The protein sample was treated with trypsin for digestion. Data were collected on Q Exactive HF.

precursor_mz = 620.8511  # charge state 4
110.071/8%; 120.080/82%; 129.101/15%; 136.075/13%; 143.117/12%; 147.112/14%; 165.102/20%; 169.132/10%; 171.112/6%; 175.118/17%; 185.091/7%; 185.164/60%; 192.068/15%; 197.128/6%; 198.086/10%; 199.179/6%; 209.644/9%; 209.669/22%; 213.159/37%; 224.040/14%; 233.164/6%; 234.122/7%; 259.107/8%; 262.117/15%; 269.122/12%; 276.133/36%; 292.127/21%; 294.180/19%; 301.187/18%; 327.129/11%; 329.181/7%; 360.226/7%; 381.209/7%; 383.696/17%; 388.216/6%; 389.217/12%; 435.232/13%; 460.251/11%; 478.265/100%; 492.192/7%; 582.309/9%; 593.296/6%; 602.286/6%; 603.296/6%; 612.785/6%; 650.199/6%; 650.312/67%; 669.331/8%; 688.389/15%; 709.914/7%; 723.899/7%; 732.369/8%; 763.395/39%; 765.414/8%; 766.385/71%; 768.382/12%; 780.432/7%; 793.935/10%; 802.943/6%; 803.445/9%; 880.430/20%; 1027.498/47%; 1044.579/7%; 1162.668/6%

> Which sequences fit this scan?
FQLAGHKPVALVGGATGLIGDPSFK, probability 0.90

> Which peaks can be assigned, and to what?
478.27 = y4; 120.08 = imm(F); 650.31 = y6; 763.40 = y7; 276.13 = b2; 294.18 = y2; 129.10 = y1-18; 688.39 = b14^2+; 147.11 = y1; 389.22 = b3; 143.12 = int VA-28; 460.25 = b4; 169.13 = int PV-28; 793.94 = b17-18^2+; 803.45 = b17^2+ isotope; 110.07 = imm(H); 259.11 = b2-17; 185.09 = int PS; 381.21 = y3; 593.30 = y5; 802.94 = b17^2+; 171.11 = int VA; 1162.67 = b11; 197.13 = int PV
Probable second peptide in the scan: VIFNPSFPYR/2 at m/z 620.33, with 175.12 = y1; 213.16 = b2; 360.23 = b3; 435.23 = y3; 669.33 = y5; 766.39 = y6; 880.43 = y7; 1027.50 = y8